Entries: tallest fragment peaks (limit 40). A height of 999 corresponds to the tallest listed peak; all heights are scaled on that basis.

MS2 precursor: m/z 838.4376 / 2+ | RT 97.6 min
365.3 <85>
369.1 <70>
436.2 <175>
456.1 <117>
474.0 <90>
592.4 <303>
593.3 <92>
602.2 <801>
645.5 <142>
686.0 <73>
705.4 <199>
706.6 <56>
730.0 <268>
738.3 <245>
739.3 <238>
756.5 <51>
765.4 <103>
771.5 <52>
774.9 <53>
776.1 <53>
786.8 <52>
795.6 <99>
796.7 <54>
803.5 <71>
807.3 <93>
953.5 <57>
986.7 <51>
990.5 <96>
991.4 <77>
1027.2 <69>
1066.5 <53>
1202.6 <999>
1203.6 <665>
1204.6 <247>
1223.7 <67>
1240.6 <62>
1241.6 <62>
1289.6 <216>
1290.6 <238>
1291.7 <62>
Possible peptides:
1. VTWSPDGDLIGVAFAK (0.99)
Modified residues: none
Elemental formula: C78H118N18O23
Calculated mass: 1674.8617 Da
Precursor mass error: -0.6 ppm
Explained intensity: 69%
Bonds covered: 8 of 15
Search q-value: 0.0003
Observed mass: 1674.861 Da
Stretches of unproven order: V1-T2, P5-D6, G7-L9, G11-V12, F14-K16
Peaks accounted for: 365.3 [y3 +FAK], 436.2 [y4 +A], 592.4 [y6 +GV], 705.4 [y7 +I], 990.5 [y10 +GDL], 1202.6 [y12 +PD], 602.2 [y12 2+], 1289.6 [y13 +S], 645.5 [y13 2+], 738.3 [y14 2+ +W], 474.0 [b4], 1240.6 [b12], 369.1 [b3-H2O], 456.1 [b4-H2O], 953.5 [b9-H2O], 1066.5 [b10-H2O], 593.3 [y6 iso1], 706.6 [y7 iso1], 991.4 [y10 iso1], 1203.6 [y12 iso1]

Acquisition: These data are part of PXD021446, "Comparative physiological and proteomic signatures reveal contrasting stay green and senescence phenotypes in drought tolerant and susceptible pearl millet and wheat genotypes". The study covers Triticum aestivum and [Pennisetum] glaucum subsp. monodii. Enzymatic digestion was performed using trypsin. Acquisition: CID on LTQ Orbitrap Elite. Fragment masses are of low resolution, good to about 0.5 m/z.